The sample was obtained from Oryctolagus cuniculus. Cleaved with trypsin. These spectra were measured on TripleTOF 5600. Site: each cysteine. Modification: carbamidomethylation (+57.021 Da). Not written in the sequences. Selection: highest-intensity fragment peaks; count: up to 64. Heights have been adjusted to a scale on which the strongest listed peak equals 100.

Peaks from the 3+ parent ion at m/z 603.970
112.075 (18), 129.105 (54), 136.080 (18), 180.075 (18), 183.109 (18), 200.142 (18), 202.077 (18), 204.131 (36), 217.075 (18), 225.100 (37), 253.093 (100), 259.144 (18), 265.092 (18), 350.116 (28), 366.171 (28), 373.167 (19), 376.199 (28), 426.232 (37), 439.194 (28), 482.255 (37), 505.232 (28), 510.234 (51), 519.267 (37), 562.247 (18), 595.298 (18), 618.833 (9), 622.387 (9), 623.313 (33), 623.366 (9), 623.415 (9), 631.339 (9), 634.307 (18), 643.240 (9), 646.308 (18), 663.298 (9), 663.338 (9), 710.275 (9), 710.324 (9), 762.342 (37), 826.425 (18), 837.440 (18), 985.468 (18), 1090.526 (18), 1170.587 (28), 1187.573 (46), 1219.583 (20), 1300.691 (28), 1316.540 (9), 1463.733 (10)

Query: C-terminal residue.
Lysine (K).

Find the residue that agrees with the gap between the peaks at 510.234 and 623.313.
Gap 113.079: leucine or isoleucine (L/I), residue mass 113.084.

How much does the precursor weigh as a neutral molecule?
That works out to 1808.888 Da: (m/z − 1.00728) × 3.

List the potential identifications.
ASVDHIPAKEQDSVEGK
Estimated probability: 99%
Runners-up: none

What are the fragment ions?
y2 = 204.131; y5 = 519.267; y6 = 634.307; y7 = 762.342; y10 = 1090.526; y11 = 1187.573; y12 = 1300.691; y15++ = 826.425; b4 = 373.167; b5 = 510.234; b6 = 623.313; b12++ = 646.308; int. DHI = 366.171; int. PAKE = 426.232

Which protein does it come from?
Semen coagulum protein (SVP200, A0A7M1IL81), residues 906 to 922.

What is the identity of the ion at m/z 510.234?
At m/z 510.234: b5, corresponding to the first 5 residues (ASVDH), charge 1+.

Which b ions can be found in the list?
b4, b5, b6 and b12.

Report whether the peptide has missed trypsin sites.
Yes, 1; the enzyme did not cut after K9.